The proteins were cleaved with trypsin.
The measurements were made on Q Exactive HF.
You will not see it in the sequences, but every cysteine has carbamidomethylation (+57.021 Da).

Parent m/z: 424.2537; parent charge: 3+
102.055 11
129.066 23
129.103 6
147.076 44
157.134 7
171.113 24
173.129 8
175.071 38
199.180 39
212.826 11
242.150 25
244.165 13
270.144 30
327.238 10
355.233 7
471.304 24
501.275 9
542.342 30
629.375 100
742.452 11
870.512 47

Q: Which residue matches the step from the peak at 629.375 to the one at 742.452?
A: That is a gap of 113.077, so it matches leucine or isoleucine (L/I) (residue mass 113.084).

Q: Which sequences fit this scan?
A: SSLIGAISAARPK, probability 98%

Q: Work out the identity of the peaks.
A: 244.165 y2 | 471.304 y4 | 542.342 y5 | 629.375 y6 | 742.452 y7 | 870.512 y9 | 175.071 b2 | 129.103 y1-H2O | 270.144 b3-H2O | 147.076 a2 | 129.066 internal GA | 171.113 internal IG | 242.150 internal IGA | 355.233 internal LIGA

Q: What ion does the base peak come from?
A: The peak at m/z 629.375 comes from y6, that is, the last 6 residues (SAARPK), charge 1+.

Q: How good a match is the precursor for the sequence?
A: With a calculated m/z of 424.2541, the error comes to -1.0 ppm.

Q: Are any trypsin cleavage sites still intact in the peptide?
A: No missed sites.

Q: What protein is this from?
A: GTPase Obg (obgE, A0AAJ5VDY9, Microbacterium maritypicum), residues 173 to 185; the same sequence is also encoded elsewhere (other genes: 1).